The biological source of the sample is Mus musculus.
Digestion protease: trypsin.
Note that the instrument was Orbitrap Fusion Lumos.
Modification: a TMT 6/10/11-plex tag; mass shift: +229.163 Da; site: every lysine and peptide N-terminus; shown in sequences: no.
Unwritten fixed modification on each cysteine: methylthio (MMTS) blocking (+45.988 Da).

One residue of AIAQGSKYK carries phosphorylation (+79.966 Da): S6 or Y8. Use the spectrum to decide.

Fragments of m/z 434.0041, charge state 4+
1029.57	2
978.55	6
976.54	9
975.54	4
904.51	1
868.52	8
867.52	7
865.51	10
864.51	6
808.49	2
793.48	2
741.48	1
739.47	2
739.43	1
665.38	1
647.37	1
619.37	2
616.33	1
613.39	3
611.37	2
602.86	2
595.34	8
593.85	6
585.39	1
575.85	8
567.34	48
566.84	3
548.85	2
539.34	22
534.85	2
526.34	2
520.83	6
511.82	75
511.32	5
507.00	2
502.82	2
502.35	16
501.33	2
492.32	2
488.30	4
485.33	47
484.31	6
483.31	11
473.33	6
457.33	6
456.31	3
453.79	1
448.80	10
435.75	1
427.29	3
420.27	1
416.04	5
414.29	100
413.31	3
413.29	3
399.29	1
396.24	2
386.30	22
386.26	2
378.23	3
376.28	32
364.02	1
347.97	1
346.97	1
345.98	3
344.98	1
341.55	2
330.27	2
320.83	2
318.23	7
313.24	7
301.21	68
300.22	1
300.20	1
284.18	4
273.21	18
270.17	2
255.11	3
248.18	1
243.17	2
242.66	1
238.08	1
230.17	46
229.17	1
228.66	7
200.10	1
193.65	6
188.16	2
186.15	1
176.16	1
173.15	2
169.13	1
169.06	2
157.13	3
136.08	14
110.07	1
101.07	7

With the modification at S6, the peptide reads AIAQGS[Phospho]KYK. For y2++ at 270.17, y3++ at 448.80 and y2 at 539.34, S6 gives a match and placement on Y8 gives none.

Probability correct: 0.99
Peak assignments: 101.07 is imm. Q; 136.08 is imm. Y; 200.10 is internal AQ; 230.17 is cleaved tag; 270.17 is y2++; 273.21 is a1; 301.21 is b1; 376.28 is y1; 386.30 is a2; 414.29 is b2; 448.80 is y3++; 457.33 is a3; 483.31 is y4-H3PO4++; 485.33 is b3; 511.82 is y5-H3PO4++; 539.34 is y2; 548.85 is b7-H3PO4++; 575.85 is y6-H3PO4++; 585.39 is a4; 611.37 is y7-H3PO4++; 613.39 is b4; 616.33 is y6-NH3++; 739.43 is b6-H3PO4